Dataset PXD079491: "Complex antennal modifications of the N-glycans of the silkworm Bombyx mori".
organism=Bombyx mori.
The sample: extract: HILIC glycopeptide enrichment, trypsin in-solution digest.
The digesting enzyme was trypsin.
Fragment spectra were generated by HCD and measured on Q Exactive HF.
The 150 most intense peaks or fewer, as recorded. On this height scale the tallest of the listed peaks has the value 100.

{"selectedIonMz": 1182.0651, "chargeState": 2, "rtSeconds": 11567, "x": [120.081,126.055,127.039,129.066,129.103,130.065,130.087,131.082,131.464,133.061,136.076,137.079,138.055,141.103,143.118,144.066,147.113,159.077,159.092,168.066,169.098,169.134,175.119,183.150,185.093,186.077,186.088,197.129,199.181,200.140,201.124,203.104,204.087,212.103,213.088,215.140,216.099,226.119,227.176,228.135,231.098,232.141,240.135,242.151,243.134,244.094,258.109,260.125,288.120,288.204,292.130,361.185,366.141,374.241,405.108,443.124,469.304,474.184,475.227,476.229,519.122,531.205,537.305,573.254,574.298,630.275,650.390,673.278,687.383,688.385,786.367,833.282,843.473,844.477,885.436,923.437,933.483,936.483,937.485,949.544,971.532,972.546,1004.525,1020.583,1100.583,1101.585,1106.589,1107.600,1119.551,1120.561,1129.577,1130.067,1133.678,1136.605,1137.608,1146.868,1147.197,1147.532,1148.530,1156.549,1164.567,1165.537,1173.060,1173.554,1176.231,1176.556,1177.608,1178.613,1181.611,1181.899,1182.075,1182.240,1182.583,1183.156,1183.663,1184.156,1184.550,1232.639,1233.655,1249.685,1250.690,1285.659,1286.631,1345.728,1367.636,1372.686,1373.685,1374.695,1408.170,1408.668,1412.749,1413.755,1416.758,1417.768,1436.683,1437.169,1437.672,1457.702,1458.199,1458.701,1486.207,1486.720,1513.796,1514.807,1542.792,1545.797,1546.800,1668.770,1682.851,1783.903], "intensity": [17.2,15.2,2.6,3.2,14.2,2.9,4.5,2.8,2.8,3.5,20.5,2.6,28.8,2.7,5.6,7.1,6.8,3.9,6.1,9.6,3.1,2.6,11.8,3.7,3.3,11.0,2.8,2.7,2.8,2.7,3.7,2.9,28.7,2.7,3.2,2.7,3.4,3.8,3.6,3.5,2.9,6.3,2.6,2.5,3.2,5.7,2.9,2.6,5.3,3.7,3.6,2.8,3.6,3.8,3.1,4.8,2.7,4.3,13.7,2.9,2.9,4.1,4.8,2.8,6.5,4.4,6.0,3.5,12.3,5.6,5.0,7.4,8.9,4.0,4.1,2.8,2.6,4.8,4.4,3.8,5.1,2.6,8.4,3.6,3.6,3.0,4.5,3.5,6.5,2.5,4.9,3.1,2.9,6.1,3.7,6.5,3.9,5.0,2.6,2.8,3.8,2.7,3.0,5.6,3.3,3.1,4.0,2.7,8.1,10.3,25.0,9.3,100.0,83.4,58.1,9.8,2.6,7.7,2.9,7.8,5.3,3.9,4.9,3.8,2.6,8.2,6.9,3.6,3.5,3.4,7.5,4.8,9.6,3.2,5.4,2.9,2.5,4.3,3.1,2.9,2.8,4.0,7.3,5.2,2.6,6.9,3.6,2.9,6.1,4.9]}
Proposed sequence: C(cam)EDMSNLTYLNDASVLYNLK
ID confidence: 90%
PTMs: carbamidomethylation on C1
Formula: C101H159N25O36S2
Calculated monoisotopic mass: 2362.0821 Da
Error: +14.2 ppm
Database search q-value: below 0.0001
Precursor neutral mass: 2362.116 Da
Stretches of unproven order: C1-D3, M4-L7, N11-V15, N18-L19
Peak identities:
ion	m/z
y1-H2O	129.10
y1-NH3	130.09
immonium Y	136.08
immonium Y+i	137.08
y1	147.11
y3	374.24
b3	405.11
y4	537.31
y5	650.39
b7-NH3	833.28
y10	1136.61
y10+i	1137.61
y11	1249.69
y11+i	1250.69
y12	1412.75
y12+i	1413.76
y13	1513.80
y13+i	1514.81